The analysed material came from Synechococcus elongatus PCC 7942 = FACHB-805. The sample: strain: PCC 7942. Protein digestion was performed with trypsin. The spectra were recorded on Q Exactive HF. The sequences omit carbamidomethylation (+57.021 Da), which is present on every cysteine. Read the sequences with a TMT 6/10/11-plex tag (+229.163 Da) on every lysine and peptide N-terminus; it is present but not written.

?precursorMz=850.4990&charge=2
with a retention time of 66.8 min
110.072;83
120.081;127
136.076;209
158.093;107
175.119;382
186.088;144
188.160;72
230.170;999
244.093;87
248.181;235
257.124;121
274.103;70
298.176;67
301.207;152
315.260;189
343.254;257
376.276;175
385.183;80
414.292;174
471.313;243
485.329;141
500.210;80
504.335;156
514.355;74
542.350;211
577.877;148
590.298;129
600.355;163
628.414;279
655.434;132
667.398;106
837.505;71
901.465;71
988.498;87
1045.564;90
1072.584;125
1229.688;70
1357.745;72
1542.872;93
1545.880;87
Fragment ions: 175.119 y1 | 628.414 y6 | 1045.564 y11 | 1229.688 y13 | 1357.745 y14 | 343.254 b1 | 471.313 b2 | 542.350 b3 | 655.434 b4 | 1072.584 b9 | 158.093 y1-NH3 | 315.260 a1 | 514.355 a3 | 230.170 intact tag
Proposed peptide: LQAIAGSSDLAIGVR
Assignment confidence: probable, 90%
Competing matches: nothing close
Modifications: only the fixed ones; Formula: C71[13C]4H131N20[15N]O23; Intensity explained: 51%; Backbone bonds with an ion: 6 of 14; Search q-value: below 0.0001; Observed mass: 1698.983 Da; Order taken from the database: A5-D9, L10-V14